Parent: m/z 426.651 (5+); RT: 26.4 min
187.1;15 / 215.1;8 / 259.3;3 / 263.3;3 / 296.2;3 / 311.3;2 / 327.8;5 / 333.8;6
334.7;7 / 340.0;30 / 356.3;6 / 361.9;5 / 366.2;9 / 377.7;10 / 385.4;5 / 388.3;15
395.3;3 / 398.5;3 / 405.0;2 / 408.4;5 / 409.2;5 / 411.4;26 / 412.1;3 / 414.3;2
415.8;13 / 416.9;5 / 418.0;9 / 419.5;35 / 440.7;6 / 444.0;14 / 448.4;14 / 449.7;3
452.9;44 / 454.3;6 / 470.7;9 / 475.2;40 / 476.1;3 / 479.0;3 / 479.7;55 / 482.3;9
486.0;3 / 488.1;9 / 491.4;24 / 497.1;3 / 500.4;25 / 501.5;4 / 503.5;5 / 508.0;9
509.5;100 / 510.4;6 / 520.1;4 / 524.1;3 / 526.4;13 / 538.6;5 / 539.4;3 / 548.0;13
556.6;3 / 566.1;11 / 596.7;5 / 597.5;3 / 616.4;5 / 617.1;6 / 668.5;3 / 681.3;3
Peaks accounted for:
  388.3 y7++
  452.9 y8++ +E
  509.5 y9++ +I
  340.0 y9+++
  566.1 y10++ +I
  377.7 y10+++
  411.4 y11+++ +T
  488.1 y13+++ +TE
  526.4 y14+++ +D
  668.5 b6+
  491.4 b9-H2O++
  548.0 b10-H2O++
  187.1 a2+
  500.4 b9++ or y9-H2O++
Best hit: TIKPLDTETIIESVKKTGR, probability 99%
PTMs: none | Molecular formula: C93H165N25O31 | Share of listed intensity explained: 47% | Bond coverage: 7 of 18 | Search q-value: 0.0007 | Source protein: Pyruvate dehydrogenase (pdhB, Q4AAL7) | Organism: Mesomycoplasma hyopneumoniae | Neutral mass: 2128.219 Da | Order not fixed by the main ion series: T1-L5, T7-E8, S13-R19

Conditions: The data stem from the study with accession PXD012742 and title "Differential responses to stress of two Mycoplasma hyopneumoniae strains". The study covers Mesomycoplasma hyopneumoniae J and Mesomycoplasma hyopneumoniae 7448. Digestion protease: trypsin. For these measurements the instrument was LTQ Orbitrap Elite and fragmentation was done by CID. Fragment tolerance: 0.5 m/z.